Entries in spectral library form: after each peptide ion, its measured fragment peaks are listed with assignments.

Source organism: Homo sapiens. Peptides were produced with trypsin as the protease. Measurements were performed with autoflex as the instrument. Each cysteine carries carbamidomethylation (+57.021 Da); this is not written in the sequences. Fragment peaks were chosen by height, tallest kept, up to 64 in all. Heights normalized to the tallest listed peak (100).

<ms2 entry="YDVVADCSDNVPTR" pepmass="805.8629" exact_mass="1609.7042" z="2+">
<mz>251.100 279.097 326.132 331.195 344.139 350.130 373.216 374.209 378.166 379.164 387.214 387.229 472.289 475.249 477.230 521.272 530.241 546.294 548.262 553.277 584.227 586.328 592.163 616.777 617.287 647.788 675.329 703.816 712.313 721.280 724.831 740.992 766.381 766.669 773.999 775.356 785.342 788.334 788.396 790.009 791.668 796.870 797.356 797.847 800.011 807.877 808.305 822.394 861.332 893.336 909.422 911.424 948.413 1022.381 1063.441 1080.495 1118.458 1134.477 1134.516 1135.487 1195.517 1233.543 1294.581 1295.590</mz>
<rel>18.76 29.88 14.26 18.84 9.67 9.60 100.00 14.69 38.92 19.49 10.25 9.31 15.64 26.61 34.77 13.16 20.58 19.35 15.34 10.77 11.42 14.55 9.89 10.03 11.05 19.06 22.11 9.75 30.18 10.18 10.33 9.53 12.73 10.40 9.67 9.75 11.42 9.96 10.55 12.73 11.93 22.18 12.73 33.23 18.54 15.93 10.47 30.25 12.07 10.11 22.77 12.00 31.64 9.38 38.26 24.88 10.18 45.68 12.59 57.76 29.59 21.59 11.49 16.37</rel>
<ion>"a2+" "b2+" "" "" "" "" "y3+" "" "b3+" "" "" "" "y4+" "" "b4+" "" "" "" "b5+" "" "" "y5+" "" "" "y11++" "" "" "" "" "" "" "" "" "" "" "" "" "" "y7+" "" "" "" "" "" "" "" "" "" "" "" "" "" "y8+" "" "y9+" "" "" "y10+" "" "y10+ M+1" "" "y11+" "" ""</ion>
</ms2>
Estimated confidence: very strong